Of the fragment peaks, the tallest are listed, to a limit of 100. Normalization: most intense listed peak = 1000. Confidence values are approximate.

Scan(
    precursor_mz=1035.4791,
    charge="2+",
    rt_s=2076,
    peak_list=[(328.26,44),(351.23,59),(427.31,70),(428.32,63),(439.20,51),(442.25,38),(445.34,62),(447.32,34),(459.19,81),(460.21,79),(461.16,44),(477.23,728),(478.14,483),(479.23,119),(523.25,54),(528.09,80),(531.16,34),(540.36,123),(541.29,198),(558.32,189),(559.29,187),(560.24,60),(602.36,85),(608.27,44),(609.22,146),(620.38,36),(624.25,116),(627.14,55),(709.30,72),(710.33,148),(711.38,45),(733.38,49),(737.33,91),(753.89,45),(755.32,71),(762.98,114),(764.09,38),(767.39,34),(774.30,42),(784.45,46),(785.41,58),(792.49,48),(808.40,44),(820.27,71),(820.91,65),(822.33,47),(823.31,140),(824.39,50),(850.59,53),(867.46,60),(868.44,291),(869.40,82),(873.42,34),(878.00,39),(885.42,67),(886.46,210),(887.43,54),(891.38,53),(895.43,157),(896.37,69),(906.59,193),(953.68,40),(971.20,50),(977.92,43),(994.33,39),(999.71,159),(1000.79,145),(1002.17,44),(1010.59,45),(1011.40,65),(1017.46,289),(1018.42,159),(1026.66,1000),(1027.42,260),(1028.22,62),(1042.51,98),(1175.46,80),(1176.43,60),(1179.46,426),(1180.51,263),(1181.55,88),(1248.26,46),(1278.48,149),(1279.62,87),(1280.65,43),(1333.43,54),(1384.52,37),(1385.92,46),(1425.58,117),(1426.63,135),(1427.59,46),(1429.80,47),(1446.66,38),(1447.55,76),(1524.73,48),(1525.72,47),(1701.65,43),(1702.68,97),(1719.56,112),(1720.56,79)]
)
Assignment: EEGDDVFVHFSAITGDGFK 99%
Modified residues: none
Intensity explained: 36%
Bonds covered: 13 of 18
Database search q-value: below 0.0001
Organism: Eubacterium limosum
Observed mass: 2068.944 Da
Explained peaks: 1026.66 precursor-H2O++, 1179.46 y11, 1180.51 y11 isotope, 906.59 y17++, 895.43 y9, 1278.48 y12, 1425.58 y13, 624.25 y6, 762.98 y14++, 1719.56 b16, 1042.51 y10, 737.33 y7, 1279.62 y12 isotope, 528.09 b5-H2O, 1175.46 b10, 1720.56 b16 isotope, 820.27 y15++, 896.37 y9 isotope, 1176.43 b10 isotope, 351.23 y3, 627.14 b6-H2O, 523.25 y5, 1333.43 b12, 891.38 b8, 1524.73 y14, 1525.72 y14 isotope, 808.40 y8, 1701.65 b16-H2O, 1446.66 b13

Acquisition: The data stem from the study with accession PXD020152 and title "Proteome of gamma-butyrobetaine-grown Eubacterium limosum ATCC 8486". The sample derives from Eubacterium limosum. Sample conditions: strain: ATCC 8486; genome: CP019962.1; material: cells; treatment: gamma-butyrobetaine as growth substrate; dose: 50 mM; medium: defined anaerobic low salt medium. The peptides result from digestion with trypsin. Acquisition was done on Orbitrap Fusion. Fragment tolerance: 0.5 m/z.